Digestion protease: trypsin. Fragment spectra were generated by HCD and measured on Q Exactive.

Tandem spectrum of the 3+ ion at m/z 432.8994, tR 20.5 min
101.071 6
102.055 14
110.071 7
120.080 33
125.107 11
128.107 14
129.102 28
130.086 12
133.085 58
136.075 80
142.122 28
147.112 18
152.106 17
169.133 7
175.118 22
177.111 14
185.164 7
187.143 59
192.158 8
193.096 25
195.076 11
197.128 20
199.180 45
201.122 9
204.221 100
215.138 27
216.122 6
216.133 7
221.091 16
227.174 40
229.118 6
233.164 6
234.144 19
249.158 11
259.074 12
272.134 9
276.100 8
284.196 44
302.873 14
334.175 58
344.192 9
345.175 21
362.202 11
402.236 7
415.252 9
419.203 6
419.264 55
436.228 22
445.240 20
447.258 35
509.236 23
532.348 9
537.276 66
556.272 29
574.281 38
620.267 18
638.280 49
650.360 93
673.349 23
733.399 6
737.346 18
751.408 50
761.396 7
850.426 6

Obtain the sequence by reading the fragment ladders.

The neutral mass is 1295.676 Da for the 3+ precursor at m/z 432.8994.

y series | from C-terminus | start H2O + H+ (19.018):
y1 147.112: +128.094 = K
y2 234.144: +87.032 = S
y3 362.202: +128.058 = Q
y4 509.236: +147.034 = M(+15.99)
y5 638.280: +129.044 = E
y6 737.346: +99.066 = V
y7 850.426: +113.080 = L/I
From the last y ion to the whole peptide (MH+): 446.26 = a gap (residues unknown)

Reading the b ions from the N-terminus, with a proton (1.007) as the start:
b2 227.174: +226.167 = tentatively L/I + L/I
b3 284.196: +57.022 = G
b4 447.258: +163.062 = Y

These steps get as far as [226.167]GYLVEM[+15.9949]QSK, leaving the gaps open. L stands for leucine or isoleucine, which have the same mass.

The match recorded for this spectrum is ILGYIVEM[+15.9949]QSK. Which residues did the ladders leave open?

The gap of 226.167 is IL, calculated 226.168.
The peptide's calculated mass is 1295.680 Da.

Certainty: 99%
Explained peaks: [(147.112, "y1+"), (234.144, "y2+"), (362.202, "y3+"), (509.236, "y4+"), (638.280, "y5+"), (737.346, "y6+"), (850.426, "y7+"), (227.174, "b2+"), (284.196, "b3+"), (447.258, "b4+"), (129.102, "y1-H2O+"), (130.086, "y1-NH3+"), (216.133, "y2-H2O+"), (344.192, "y3-H2O+"), (345.175, "y3-NH3+"), (445.240, "y4-CH4SO+"), (574.281, "y5-CH4SO+"), (620.267, "y5-H2O+"), (673.349, "y6-CH4SO+"), (199.180, "a2+"), (419.264, "a4+"), (334.175, "int. LGY"), (101.071, "Q immonium"), (102.055, "E immonium"), (136.075, "Y immonium")]